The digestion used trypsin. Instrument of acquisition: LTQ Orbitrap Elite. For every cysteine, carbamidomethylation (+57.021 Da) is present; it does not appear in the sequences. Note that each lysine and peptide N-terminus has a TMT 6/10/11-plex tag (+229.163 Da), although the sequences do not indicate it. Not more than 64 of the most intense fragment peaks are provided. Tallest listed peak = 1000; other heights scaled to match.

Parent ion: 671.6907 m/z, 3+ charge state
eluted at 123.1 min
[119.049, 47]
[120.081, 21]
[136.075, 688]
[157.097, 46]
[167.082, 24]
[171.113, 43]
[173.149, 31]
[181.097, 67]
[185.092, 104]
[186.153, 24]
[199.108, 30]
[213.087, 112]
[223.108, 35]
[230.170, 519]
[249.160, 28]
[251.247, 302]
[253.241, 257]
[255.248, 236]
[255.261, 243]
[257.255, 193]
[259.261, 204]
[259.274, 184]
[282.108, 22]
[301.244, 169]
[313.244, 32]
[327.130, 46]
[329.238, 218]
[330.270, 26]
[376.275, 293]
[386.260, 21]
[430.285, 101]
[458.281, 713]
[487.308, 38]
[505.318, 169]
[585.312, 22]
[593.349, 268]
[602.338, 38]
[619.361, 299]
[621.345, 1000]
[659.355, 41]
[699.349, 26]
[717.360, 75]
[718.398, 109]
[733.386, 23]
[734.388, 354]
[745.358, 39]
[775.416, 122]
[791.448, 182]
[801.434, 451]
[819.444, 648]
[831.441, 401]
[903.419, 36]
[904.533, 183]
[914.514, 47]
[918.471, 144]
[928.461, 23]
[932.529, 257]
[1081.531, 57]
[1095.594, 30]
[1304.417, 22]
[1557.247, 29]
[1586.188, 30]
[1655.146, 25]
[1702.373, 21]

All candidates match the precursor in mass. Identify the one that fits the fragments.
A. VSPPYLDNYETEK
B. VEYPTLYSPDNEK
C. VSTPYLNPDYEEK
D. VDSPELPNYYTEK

B fits best. The matched b and y ions number 3 for A, 14 for B, 3 for C and 3 for D.

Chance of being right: 99%
Ion assignments:
376.28 y(1)
505.32 y(2)
619.36 y(3)
734.39 y(4)
831.44 y(5)
918.47 y(6)
1081.53 y(7)
329.24 b(1)
458.28 b(2)
621.35 b(3)
718.40 b(4)
819.44 b(5)
932.53 b(6)
1095.59 b(7)
487.31 y(2)-18
602.34 y(3)-17
717.36 y(4)-17
801.43 b(5)-18
914.51 b(6)-18
301.24 a(1)
430.29 a(2)
593.35 a(3)
791.45 a(5)
904.53 a(6)
157.10 internal SP-28
167.08 internal SP-18
171.11 internal PT-28
181.10 internal PT-18
185.09 internal SP
199.11 internal PT
213.09 internal PD
327.13 internal PDN
136.08 immonium Y
230.17 whole tag